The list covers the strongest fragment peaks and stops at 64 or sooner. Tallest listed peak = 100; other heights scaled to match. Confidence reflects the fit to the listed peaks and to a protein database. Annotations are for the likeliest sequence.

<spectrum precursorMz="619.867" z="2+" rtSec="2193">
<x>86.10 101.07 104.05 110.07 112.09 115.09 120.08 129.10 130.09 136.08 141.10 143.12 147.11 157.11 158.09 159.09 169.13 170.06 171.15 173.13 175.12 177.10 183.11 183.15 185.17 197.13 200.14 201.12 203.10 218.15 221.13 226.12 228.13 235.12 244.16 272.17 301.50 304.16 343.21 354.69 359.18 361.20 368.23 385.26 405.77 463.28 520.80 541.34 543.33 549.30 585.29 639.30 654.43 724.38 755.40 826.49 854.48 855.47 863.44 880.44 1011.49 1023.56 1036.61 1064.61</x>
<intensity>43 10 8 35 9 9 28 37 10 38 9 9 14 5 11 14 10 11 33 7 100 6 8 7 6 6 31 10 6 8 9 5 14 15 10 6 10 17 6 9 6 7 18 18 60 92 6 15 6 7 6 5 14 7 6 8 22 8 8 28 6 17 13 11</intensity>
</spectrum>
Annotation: 175.12 (y1) | 463.28 (y8^2+) | 405.77 (y7^2+) | 86.10 (imm L/I) | 171.15 (a2) | 854.48 (b8) | 368.23 (y3-NH3) | 385.26 (y3) | 1023.56 (y9-NH3) | 541.34 (y5) | 654.43 (y6) | 1036.61 (a10) | 158.09 (y1-NH3) | 1064.61 (b10) | 169.13 (int(VP-CO)) | 112.09 (imm R-NH3) | 755.40 (b7) | 197.13 (int(VP)) | 520.80 (y9^2+) | 585.29 (b5) | 157.11 (y1-H2O)
Putative peptide: VVDDRLGVPLR [0.99]
Mods: none
Intensity explained: 50%
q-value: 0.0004
Order taken from the database: P9-L10

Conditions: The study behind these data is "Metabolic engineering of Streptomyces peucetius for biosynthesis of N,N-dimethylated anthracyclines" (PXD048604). Sample origin: Streptomyces peucetius subsp. caesius. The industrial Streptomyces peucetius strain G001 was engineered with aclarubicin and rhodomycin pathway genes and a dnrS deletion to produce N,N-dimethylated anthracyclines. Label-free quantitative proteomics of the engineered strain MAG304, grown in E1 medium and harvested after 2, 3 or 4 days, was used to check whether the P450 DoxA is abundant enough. Enzymatic digestion was performed using trypsin. The peptide ions were fragmented by HCD; the mass spectrometer was Q Exactive HF.